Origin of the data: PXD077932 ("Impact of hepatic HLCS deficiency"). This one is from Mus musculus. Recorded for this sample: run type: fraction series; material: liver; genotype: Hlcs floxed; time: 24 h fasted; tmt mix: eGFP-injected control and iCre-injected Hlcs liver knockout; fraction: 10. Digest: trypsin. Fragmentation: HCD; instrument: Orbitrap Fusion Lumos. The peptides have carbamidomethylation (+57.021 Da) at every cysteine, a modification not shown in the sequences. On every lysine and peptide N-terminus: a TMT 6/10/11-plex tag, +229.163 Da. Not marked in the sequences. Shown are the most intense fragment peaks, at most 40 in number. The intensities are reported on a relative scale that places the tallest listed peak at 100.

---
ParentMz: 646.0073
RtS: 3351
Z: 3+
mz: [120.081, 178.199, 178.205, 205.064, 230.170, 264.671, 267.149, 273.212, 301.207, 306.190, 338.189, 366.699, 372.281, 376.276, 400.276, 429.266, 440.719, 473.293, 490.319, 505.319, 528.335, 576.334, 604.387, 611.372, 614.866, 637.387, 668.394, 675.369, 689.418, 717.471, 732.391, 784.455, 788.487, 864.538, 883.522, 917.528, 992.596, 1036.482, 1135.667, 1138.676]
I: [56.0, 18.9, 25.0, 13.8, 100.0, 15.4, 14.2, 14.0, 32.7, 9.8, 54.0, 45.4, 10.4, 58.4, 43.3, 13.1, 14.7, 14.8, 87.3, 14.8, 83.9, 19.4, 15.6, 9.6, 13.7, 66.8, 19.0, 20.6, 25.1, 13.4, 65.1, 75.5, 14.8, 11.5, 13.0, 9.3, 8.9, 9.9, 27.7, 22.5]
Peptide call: AVQM[Oxidation]GM[Oxidation]SSVFFNK (confidence 0.99)
PTMs: oxidation on M4 and oxidation on M6
Matched intensity: 65%
Bond coverage: 10 of 12
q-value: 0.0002
Protein match: Cytosolic 10-formyltetrahydrofolate dehydrogenase (Aldh1l1, Q8R0Y6)
Position in protein: 691-703
Precursor neutral mass: 1935.000 Da
Marked peaks: {"y1 +K": 376.276, "y2 +N": 490.319, "y3 +F": 637.387, "y4 +F": 784.455, "y5 +V": 883.522, "b1 +A": 301.207, "b2 +V": 400.276, "b3 +Q": 528.335, "b4 +M[Oxidation]": 675.369, "b5 +G": 732.391, "y2-NH3": 473.293, "b4-CH4SO": 611.372, "b5-CH4SO": 668.394, "a1": 273.212, "a2": 372.281, "M[Oxidation]G internal": 205.064, "F immonium": 120.081, "whole tag": 230.170}
Probable co-eluting peptide: AQFLVEK, charge 2, m/z 646.90; its peaks: b2 429.266, y2 505.319, b3 576.334, y3 604.387, b4 689.418, y4 717.471, b5 788.487, y5 864.538, b6 917.528, y6 992.596